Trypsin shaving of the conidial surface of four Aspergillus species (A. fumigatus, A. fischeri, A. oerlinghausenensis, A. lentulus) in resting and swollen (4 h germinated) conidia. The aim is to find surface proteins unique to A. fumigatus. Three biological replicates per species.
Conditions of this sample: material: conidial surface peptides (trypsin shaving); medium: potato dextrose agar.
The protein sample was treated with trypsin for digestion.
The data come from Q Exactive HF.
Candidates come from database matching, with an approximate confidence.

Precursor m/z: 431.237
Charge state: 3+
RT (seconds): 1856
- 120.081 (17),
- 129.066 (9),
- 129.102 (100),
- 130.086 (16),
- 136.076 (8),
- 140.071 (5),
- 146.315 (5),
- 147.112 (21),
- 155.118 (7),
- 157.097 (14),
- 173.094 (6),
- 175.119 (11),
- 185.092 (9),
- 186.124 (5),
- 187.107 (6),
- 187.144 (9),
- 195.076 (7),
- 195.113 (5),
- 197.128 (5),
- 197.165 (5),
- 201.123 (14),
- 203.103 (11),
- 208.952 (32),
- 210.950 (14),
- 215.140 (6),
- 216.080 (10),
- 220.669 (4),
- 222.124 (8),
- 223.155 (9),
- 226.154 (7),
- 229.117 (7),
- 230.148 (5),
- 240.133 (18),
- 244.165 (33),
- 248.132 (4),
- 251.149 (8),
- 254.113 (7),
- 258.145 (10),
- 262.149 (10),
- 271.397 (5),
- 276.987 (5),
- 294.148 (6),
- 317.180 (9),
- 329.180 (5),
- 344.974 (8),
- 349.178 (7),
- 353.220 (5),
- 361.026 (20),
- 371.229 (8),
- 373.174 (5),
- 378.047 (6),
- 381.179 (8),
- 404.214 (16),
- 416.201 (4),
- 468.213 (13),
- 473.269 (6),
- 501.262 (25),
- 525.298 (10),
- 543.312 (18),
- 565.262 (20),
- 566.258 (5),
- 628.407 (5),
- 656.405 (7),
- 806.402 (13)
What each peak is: {"y1-H2O": 129.102, "y1-NH3": 130.086, "y1": 147.112, "a2": 230.148, "b2-H2O": 240.133, "b2": 258.145, "y2": 294.148, "y3-CH4SO": 317.180, "b3-H2O": 353.220, "b3": 371.229, "y3": 381.179, "y4-CH4SO": 404.214, "y4": 468.213, "b5-H2O": 525.298, "b5": 543.312, "y5": 565.262, "b6": 656.405}
Proposed peptide: KEITALAPSSM[+15.9949]K (almost certain, 99%)
PTMs: oxidation on M11
Calculated monoisotopic mass: 1290.6853 Da
Matched intensity: 40%
Bonds covered: 9 of 11
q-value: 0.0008
Measured neutral mass: 1290.689 Da
Residues the ladder does not order: K1-E2, T4-A5